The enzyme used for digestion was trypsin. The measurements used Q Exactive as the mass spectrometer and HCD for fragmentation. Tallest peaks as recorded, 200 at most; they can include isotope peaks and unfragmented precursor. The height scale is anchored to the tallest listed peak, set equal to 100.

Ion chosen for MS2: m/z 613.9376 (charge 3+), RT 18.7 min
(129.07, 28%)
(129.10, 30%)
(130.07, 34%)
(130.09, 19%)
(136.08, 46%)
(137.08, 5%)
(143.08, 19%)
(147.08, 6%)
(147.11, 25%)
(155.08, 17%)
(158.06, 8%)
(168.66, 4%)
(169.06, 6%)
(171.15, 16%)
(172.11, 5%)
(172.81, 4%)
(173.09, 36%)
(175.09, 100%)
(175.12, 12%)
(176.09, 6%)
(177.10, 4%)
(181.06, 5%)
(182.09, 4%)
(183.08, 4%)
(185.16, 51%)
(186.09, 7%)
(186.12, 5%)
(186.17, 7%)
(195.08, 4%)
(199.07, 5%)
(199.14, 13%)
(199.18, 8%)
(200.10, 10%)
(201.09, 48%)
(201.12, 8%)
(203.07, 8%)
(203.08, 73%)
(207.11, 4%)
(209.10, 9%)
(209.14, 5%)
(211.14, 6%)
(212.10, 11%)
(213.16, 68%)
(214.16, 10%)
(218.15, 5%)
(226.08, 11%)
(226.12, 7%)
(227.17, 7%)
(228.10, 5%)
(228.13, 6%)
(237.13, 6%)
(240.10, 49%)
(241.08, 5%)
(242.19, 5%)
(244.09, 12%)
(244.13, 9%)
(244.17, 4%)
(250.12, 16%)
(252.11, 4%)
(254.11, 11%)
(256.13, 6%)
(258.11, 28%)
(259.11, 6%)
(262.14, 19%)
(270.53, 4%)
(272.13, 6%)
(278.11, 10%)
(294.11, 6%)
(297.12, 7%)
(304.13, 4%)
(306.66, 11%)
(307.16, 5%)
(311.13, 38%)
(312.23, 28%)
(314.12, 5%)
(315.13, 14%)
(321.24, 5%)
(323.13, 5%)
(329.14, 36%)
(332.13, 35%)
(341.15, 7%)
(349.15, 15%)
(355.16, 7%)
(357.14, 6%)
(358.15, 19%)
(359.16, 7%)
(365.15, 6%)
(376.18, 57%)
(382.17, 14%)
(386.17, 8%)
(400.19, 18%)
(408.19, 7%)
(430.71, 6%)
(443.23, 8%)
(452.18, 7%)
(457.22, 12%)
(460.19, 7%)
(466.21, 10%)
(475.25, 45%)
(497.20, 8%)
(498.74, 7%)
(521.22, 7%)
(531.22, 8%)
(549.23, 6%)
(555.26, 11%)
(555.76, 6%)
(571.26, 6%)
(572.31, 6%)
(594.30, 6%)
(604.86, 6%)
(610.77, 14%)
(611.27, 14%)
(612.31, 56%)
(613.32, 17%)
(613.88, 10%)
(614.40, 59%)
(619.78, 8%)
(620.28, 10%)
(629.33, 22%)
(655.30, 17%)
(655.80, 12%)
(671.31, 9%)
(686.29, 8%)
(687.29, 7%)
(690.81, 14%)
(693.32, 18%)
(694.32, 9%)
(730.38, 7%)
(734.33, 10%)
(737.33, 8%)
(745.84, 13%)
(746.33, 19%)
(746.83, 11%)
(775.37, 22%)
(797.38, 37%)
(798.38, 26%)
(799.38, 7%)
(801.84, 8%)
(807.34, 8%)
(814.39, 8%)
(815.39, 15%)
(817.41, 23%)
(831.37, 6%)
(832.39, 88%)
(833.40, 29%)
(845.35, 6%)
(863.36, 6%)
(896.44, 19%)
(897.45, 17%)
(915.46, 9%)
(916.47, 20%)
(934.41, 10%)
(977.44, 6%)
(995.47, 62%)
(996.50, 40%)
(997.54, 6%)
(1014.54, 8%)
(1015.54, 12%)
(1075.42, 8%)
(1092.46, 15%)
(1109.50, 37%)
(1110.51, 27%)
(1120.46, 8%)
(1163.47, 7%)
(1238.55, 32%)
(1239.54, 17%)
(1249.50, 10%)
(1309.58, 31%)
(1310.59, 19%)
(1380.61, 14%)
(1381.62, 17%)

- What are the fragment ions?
  y1 +K 147.11
y2 +D 262.14
y3 +N 376.18
y4 +V 475.25
y5 +H 612.31
y5++ 306.66
y6 +Y 775.37
y7 +G 832.39
y9 +NY 1109.50
y9++ 555.26
y10 +E 1238.55
y10++ 619.78
y11 +A 1309.58
y11++ 655.30
y12 +A 1380.61
y12++ 690.81
b2 +MA 203.08
b3 +E 332.13
b4 +Q 460.19
b5 +A 531.22
b8 +AEN 845.35
y1-H2O 129.10
y1-NH3 130.09
y2-H2O 244.13
y5-H2O 594.30
y7-H2O 814.39
y7-NH3++ 408.19
y8-H2O 977.44
y10-H2O++ 610.77
y10-NH3++ 611.27
y13-H2O++ 745.84
y13-NH3++ 746.33
b3-H2O 314.12
a2 175.09
a3 304.13
int AA 143.08
int QA-CO 172.11
int AE-CO 173.09
int AE-H2O 183.08
int QA 200.10
int AE 201.09
int HV-CO 209.14
int EN-H2O 226.08
int HV 237.13
int EQ-H2O 240.10
int EN 244.09
int NY-CO 250.12
int AAE-H2O 254.11
int EQ 258.11
int AAE 272.13
int NY 278.11
int AEN-H2O 297.12
int AEQ-H2O 311.13
int AEN 315.13
int AEQ 329.14
int GYH 358.15
int AAEN 386.17
int AEQA 400.19
int GYHV 457.22
int HVND 466.21
int YGYH 521.22
immonium Y 136.08
immonium Y 13C 137.08
a2 13C 176.09
int EQ 13C 259.11
y5++ 13C 307.16
int GYH 13C 359.16
y9++ 13C 555.76
y5 13C 613.32
y10++ 13C 620.28
y11++ 13C 655.80
y13-NH3++ 13C 746.83
y7 13C 833.40
y9 13C 1110.51
y10 13C 1239.54
y11 13C 1310.59
y12 13C 1381.62

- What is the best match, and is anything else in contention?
  MAEQAAENYGYHVNDK, probability 0.99

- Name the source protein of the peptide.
  Formate acetyltransferase (pflB, E6MHQ6, Pseudoramibacter alactolyticus), residues 114 to 129.